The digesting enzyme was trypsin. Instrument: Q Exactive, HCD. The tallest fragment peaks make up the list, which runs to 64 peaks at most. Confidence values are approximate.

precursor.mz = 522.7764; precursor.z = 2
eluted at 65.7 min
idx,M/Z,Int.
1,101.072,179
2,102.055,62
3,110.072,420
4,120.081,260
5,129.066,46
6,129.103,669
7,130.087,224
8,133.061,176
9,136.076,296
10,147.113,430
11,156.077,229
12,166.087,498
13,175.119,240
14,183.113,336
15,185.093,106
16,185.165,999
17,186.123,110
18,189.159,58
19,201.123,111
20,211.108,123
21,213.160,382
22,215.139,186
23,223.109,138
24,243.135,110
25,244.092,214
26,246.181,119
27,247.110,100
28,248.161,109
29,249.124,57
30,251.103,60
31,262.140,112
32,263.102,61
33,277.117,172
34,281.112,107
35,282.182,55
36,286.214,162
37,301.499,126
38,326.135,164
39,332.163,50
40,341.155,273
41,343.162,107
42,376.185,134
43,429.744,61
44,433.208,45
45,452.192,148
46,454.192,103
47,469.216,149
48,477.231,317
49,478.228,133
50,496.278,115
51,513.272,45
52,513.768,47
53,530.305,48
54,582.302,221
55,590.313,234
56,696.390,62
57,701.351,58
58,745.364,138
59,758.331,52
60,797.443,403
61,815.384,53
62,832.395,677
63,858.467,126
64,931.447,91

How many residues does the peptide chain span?
Its length is 9 residues.

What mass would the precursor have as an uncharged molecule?
M = (m/z − 1.00728) × 2 = 1043.538 Da.

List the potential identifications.
IVSYLQGQH, almost certain, 99%

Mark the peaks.
- 156.077: y1
- 341.155: y3
- 469.216: y4
- 582.302: y5
- 745.364: y6
- 832.395: y7
- 213.160: b2
- 452.192: y4-NH3
- 282.182: b3-H2O
- 185.165: a2
- 513.768: parent-H2O²⁺
- 101.072: imm Q
- 110.072: imm H
- 136.076: imm Y

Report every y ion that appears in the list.
y1, y3, y4, y5, y6 and y7.

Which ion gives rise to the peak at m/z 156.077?
The peak at m/z 156.077 is y1: the last residue (H), charge 1+.

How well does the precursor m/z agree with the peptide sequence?
From the calculated m/z, 522.7773, an error of -1.7 ppm follows.